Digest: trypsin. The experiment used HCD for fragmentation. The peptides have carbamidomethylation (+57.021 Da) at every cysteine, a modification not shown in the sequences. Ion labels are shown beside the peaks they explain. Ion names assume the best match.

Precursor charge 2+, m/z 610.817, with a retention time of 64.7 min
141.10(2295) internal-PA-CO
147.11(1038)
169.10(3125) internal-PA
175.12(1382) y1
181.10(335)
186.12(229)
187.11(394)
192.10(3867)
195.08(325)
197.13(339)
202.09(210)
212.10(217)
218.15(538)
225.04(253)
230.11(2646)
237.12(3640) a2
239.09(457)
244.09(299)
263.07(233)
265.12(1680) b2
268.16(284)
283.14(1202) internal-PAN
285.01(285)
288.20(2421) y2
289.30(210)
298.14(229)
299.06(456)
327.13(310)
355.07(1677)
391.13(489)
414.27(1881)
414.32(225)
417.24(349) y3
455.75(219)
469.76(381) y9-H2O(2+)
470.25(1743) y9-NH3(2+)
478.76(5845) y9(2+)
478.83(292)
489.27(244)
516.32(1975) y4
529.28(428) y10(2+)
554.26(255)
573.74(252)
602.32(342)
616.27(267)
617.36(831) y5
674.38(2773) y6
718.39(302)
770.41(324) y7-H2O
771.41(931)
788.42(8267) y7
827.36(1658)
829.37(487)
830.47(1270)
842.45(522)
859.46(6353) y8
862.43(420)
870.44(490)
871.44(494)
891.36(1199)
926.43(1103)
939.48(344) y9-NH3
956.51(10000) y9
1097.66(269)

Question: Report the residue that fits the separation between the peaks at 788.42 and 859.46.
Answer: Gap: 71.04 | Match: alanine (A) | Residue mass: 71.04

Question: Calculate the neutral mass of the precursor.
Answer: 1219.619 Da, from (m/z − 1.00728) × 2.

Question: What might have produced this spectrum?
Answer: YTPANGTVELR
Assignment confidence: secure
Alternative assignments: none

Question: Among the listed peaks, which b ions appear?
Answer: b2.

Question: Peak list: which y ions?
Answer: y1, y2, y3, y4, y5, y6, y7, y8, y9 and y10.